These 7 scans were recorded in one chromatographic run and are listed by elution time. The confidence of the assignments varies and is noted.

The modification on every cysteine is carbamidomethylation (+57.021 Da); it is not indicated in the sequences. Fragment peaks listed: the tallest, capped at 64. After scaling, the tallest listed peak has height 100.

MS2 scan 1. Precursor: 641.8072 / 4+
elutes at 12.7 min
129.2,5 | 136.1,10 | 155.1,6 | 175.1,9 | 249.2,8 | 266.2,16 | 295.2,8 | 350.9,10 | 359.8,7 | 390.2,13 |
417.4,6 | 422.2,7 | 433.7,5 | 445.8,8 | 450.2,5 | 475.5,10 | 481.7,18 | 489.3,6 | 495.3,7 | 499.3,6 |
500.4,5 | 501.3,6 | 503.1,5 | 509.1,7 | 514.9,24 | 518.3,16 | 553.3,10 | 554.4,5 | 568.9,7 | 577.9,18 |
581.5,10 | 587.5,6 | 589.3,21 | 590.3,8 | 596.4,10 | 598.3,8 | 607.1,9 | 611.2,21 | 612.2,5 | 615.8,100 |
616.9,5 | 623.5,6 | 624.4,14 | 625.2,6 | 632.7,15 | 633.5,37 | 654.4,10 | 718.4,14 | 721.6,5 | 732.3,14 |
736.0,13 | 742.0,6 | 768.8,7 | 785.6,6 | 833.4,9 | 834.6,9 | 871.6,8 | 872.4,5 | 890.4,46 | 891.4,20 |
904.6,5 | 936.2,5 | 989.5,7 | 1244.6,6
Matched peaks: 136.1 immonium Y; 175.1 y1; 295.2 y5^2; 359.8 y6^2; 390.2 y3; 417.4 y7^2; 445.8 y8^2; 495.3 y9^2; 501.3 y4-NH3; 518.3 y4; 577.9 b16^3; 589.3 y5; 590.3 y5 M+1; 718.4 y6; 833.4 y7; 890.4 y8; 891.4 y8 M+1; 989.5 y9
Call: HPGIM(+15.99)VGM(+15.99)DQKDAYVGDEAQSKR
Match probability: 0.70
Not ruled out: HP(+15.99)GIMVGM(+15.99)DQKDAYVGDEAQSKR [0.10]; HP(+15.99)GIM(+15.99)VGMDQKDAYVGDEAQSKR [0.05]
The doubt is over which residue is modified.
Protein: Actin, cytoplasmic 1 (A0A8D1B3M0)
Measured neutral mass: 2563.200 Da

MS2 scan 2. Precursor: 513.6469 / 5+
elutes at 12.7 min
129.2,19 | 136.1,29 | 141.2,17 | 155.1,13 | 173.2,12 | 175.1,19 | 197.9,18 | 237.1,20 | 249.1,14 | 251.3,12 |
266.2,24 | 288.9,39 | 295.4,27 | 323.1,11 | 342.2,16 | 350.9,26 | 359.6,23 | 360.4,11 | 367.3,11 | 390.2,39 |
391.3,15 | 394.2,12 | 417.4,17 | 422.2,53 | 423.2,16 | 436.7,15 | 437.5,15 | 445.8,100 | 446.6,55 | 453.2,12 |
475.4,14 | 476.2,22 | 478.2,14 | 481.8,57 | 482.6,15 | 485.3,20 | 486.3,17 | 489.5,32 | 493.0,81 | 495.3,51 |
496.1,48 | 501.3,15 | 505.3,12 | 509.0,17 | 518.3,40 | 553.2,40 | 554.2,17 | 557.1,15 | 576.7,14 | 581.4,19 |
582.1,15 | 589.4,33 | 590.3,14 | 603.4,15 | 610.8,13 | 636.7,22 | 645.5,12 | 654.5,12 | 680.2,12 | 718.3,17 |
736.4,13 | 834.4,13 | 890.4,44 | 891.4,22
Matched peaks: 136.1 immonium Y; 175.1 y1; 295.4 y5^2; 390.2 y3; 417.4 y7^2; 445.8 y8^2; 495.3 y9^2; 501.3 y4-NH3; 518.3 y4; 589.4 y5; 590.3 y5 M+1; 718.3 y6; 890.4 y8; 891.4 y8 M+1
Call: HPGIM(+15.99)VGM(+15.99)DQKDAYVGDEAQSKR
Match probability: 0.45
Not ruled out: HP(+15.99)GIM(+15.99)VGMDQKDAYVGDEAQSKR [0.25]; HP(+15.99)GIMVGM(+15.99)DQKDAYVGDEAQSKR [0.15]
The doubt is over which residue is modified.
Protein: Actin, cytoplasmic 1 (A0A8D1B3M0)
Measured neutral mass: 2563.198 Da

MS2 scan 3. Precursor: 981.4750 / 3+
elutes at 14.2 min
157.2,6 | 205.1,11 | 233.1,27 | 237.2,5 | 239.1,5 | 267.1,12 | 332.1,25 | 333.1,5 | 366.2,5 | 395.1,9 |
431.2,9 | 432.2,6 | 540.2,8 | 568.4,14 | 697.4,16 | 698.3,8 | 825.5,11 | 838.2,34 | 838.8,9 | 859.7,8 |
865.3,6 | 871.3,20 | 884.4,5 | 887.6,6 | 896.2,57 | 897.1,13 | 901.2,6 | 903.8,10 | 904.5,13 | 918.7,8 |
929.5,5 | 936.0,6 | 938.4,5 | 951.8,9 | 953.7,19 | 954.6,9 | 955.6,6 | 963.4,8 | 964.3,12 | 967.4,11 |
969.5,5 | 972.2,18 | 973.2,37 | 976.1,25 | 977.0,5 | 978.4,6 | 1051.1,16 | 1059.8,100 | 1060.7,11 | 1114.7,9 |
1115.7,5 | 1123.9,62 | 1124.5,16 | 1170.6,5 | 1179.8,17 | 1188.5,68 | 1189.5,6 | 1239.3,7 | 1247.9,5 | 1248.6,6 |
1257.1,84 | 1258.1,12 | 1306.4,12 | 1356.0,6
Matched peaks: 157.2 y1-H2O; 205.1 a2; 233.1 b2; 332.1 b3; 431.2 b4; 568.4 b5; 697.4 b6; 698.3 b6 M+1; 825.5 b7; 838.2 y24^3; 871.3 y25^3; 896.2 y18^2; 904.5 b8-H2O or y26^3; 918.7 b17^2; 953.7 y19^2; 978.4 y10; 1059.8 y21^2; 1114.7 y22-H2O^2; 1123.9 y22^2; 1124.5 a10; 1188.5 y23^2; 1248.6 b11-NH3; 1257.1 y24^2; 1306.4 y25^2; 1356.0 y26^2
Call: TMVVHEKPDDLGRGGNEESTKTGNAGSR
Match probability: 0.90
Not ruled out: none
Chemical formula: C118H196N40O46S
Calculated mass: 2941.3948 Da
Intensity explained: 64%
Protein: Superoxide dismutase [Cu-Zn] (SOD1, P04178)
Measured neutral mass: 2941.403 Da

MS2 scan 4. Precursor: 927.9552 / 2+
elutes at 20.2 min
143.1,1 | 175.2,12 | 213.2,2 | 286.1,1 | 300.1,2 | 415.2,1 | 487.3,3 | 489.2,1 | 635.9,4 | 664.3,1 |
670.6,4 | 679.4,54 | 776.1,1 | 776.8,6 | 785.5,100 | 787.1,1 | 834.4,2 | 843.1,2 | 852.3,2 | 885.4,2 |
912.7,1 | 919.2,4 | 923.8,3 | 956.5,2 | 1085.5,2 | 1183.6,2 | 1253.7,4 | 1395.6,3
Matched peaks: 143.1 a2; 175.2 y1; 286.1 b3; 487.3 y9^2; 489.2 y4; 635.9 y12^2; 664.3 b7-H2O; 670.6 y13-H2O^2; 679.4 y13^2; 785.5 y15^2; 843.1 y16^2; 885.4 y8-NH3; 919.2 prec-H2O^2; 1253.7 y12-NH3
Call: AVDPDSPAEASGLRAQDR
Match probability: 0.90
Not ruled out: none
Chemical formula: C75H123N25O30
Calculated mass: 1853.8868 Da
Intensity explained: 87%
Measured neutral mass: 1853.896 Da

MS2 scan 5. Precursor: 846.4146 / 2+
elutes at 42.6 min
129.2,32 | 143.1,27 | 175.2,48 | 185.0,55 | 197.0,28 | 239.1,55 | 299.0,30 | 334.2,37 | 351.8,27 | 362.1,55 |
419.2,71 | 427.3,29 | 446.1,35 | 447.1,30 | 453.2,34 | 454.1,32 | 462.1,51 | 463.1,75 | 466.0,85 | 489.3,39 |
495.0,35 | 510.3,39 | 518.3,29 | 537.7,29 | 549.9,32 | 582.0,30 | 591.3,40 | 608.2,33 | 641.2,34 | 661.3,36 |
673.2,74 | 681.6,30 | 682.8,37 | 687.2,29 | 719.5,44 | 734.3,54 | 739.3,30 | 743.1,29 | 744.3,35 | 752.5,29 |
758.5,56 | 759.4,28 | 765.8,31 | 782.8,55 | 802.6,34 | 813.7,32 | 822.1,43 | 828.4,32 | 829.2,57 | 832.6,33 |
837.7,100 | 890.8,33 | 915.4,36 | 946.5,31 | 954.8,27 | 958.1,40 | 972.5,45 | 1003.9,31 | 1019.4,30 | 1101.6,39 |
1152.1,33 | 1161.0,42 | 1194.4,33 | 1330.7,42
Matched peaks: 175.2 y1; 334.2 a3; 362.1 b3; 489.3 y3; 591.3 b5; 734.3 y12^2; 837.7 prec-H2O^2; 915.4 y7; 972.5 y8; 1101.6 y9; 1330.7 y11
Call: (-17.03)-QLHTQEGIEPSWQR
Match probability: 0.99
Not ruled out: none
Chemical formula: C74H110N22O24
Calculated mass: 1690.8063 Da
Intensity explained: 21%
Protein: Ubiquitin domain containing 1 (UBTD1, I3L9P2)
Measured neutral mass: 1690.815 Da

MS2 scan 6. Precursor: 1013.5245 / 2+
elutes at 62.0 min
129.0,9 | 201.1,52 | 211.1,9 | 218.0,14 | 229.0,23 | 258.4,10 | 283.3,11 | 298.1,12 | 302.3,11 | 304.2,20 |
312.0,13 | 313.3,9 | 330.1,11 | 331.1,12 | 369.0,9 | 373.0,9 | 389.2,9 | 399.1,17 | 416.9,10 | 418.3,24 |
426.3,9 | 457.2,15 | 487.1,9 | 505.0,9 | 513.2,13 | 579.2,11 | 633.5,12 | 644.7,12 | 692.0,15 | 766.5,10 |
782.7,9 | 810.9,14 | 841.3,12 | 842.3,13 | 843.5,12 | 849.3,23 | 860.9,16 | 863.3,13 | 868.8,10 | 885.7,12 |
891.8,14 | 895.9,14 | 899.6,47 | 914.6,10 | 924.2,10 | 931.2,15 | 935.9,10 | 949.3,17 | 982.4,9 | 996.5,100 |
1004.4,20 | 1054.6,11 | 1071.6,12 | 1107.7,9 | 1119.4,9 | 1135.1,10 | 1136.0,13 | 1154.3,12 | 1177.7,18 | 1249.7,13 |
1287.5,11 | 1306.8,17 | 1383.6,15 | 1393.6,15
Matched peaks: 129.0 y1-H2O; 201.1 a2; 211.1 b2-H2O; 218.0 y2; 229.0 b2; 302.3 a3; 312.0 b3-H2O; 330.1 b3; 331.1 y3; 389.2 a4; 399.1 b4-H2O; 416.9 b4; 418.3 y4; 513.2 y5-H2O; 899.6 y17^2; 1004.4 prec-H2O^2; 1249.7 y11; 1306.8 y12; 1393.6 y13
Call: DITSDTSGDYQKALLSLAK
Match probability: 0.99
Not ruled out: none
Chemical formula: C87H144N22O33
Calculated mass: 2025.0266 Da
Intensity explained: 35%
Measured neutral mass: 2025.034 Da

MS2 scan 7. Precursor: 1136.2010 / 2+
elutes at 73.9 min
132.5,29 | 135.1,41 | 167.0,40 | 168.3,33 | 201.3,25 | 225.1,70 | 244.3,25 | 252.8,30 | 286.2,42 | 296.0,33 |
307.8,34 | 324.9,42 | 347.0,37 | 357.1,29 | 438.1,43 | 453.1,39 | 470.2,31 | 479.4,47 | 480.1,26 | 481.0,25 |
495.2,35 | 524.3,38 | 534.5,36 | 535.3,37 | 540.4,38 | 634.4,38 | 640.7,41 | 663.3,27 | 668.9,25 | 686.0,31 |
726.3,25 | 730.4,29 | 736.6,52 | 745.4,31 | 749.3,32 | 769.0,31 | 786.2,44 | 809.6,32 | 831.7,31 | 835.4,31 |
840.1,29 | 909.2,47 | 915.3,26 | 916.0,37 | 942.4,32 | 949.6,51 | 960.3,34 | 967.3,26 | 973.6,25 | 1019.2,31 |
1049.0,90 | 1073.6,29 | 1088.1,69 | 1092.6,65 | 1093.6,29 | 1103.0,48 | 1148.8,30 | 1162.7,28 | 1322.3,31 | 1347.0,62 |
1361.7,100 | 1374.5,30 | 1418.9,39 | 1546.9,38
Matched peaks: 244.3 y2; 357.1 y3; 470.2 y4; 809.6 y16^2; 835.4 b9-H2O; 967.3 b11; 1092.6 y10; 1093.6 y10 M+1; 1162.7 b13-NH3; 1361.7 y13; 1418.9 y14; 1546.9 y15
Call: LLGGVTIAQGGVLPNIQAVLLPK
Match probability: 0.90
Not ruled out: none
Chemical formula: C105H183N27O28
Calculated mass: 2270.3726 Da
Intensity explained: 19%
Measured neutral mass: 2270.387 Da

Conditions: Sample from Sus scrofa domesticus. Sample conditions: strain: Duroc; material: seminal plasma extracellular vesicles; method: nano-LC C18, Orbitrap Fusion Lumos, positive mode, data-dependent acquisition. The digest was prepared with trypsin. The technique used to fragment the peptides was HCD. Fragments were measured at unit resolution, so match them within 0.5 m/z.